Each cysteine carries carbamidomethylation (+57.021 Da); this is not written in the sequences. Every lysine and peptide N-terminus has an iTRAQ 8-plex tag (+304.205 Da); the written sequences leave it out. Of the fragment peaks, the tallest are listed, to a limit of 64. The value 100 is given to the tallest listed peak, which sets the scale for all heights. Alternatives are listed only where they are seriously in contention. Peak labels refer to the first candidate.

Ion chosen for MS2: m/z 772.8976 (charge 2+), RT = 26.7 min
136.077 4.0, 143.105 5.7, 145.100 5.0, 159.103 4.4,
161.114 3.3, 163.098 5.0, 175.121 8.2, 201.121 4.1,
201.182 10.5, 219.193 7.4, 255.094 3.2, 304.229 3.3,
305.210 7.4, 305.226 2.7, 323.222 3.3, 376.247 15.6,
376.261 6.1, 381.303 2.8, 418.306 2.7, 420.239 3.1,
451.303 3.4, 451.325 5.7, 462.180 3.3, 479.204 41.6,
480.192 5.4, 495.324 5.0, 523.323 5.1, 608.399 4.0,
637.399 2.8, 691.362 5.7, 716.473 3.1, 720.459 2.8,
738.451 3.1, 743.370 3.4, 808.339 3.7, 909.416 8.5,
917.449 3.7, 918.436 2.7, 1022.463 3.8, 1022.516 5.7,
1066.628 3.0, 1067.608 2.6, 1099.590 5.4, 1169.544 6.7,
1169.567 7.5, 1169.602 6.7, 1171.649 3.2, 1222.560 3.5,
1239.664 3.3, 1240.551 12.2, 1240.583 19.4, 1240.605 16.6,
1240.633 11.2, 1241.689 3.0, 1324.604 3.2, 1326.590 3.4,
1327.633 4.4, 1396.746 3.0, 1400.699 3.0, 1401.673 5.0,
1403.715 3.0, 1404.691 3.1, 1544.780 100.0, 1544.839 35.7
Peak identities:
y1 +R	175.12
y4 +GSC	479.20
y8	909.42
y9 +L	1022.52
y10 +F	1169.57
b1 +A	376.25
b2 +F	523.32
b7	1066.63
y4-17	462.18
a2	495.32
a3	608.40
Suggested sequence: AFLTTLDGSCR
Estimated probability: 99%
PTMs: only the fixed ones | Calculated monoisotopic mass: 1543.7971 Da | Intensity explained: 22% | Bond coverage: 5 of 10 | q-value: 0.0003 | Order taken from the database: T4-D7, G8-C10

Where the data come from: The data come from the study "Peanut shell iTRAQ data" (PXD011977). The sample is from Arachis hypogaea. Sample details: run type: fraction series; material: shell; extract: high-pH reversed-phase peptide fraction; itraq channels: mixed treatment conditions. The peptides result from digestion with trypsin. Measured on TripleTOF 5600.